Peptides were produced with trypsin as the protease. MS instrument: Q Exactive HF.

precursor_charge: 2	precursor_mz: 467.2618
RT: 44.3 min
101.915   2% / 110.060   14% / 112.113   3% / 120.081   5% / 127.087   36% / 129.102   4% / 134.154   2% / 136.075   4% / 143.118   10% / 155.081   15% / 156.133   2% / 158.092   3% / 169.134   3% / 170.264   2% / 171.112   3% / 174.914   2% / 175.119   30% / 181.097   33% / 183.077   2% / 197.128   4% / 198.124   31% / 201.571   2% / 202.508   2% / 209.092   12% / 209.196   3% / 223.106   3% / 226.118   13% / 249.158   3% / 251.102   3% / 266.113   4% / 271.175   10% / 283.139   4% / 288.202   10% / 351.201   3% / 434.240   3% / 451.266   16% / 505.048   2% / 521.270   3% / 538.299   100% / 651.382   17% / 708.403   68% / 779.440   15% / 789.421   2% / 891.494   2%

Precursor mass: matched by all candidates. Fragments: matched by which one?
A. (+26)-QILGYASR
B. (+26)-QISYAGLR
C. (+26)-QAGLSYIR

Candidate C. b and y ions that find a matching peak: 3 for A, 4 for B and 10 for C.

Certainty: probable, 90%
Assigned peaks: 127.087 is a1; 136.075 is Y immonium; 143.118 is GL-CO internal; 155.081 is b1; 158.092 is y1-NH3; 171.112 is GL internal; 175.119 is y1; 198.124 is a2; 209.092 is b2-NH3; 223.106 is SY-CO internal; 226.118 is b2; 251.102 is SY internal; 266.113 is b3-NH3; 271.175 is y2-NH3; 283.139 is b3; 288.202 is y2; 434.240 is y3-NH3; 451.266 is y3; 521.270 is y4-NH3; 538.299 is y4; 651.382 is y5; 708.403 is y6; 779.440 is y7